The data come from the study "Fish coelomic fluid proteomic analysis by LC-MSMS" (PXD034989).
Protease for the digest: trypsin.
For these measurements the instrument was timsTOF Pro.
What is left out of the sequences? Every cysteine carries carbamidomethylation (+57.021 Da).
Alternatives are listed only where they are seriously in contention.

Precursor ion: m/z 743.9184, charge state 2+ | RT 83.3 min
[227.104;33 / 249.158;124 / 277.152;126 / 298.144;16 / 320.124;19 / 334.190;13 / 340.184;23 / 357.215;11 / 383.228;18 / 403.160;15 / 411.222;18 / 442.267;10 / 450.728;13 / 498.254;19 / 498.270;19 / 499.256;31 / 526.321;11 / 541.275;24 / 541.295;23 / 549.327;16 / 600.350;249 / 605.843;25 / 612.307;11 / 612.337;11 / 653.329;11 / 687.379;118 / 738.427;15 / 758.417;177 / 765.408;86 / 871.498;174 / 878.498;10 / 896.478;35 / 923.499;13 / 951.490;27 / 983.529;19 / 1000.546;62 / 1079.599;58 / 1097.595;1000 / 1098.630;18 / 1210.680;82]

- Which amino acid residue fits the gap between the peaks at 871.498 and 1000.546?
  The step is 129.048; glutamate (E) has residue mass 129.043 and matches it.

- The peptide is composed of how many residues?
  13 amino acid residues.

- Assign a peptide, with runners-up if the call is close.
  YLIPEIASPGIWK
Match confidence: very high, 99%
Other contenders: n/a

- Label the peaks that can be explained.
  227.104 PE internal, 249.158 a(2), 277.152 b(2), 340.184 IPE internal, 411.222 PEIA internal, 498.254 PEIAS internal, 600.350 y(5), 605.843 y(11)(2+), 687.379 y(6), 758.417 y(7), 871.498 y(8), 1000.546 y(9), 1097.595 y(10), 1210.680 y(11)

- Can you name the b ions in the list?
  b2.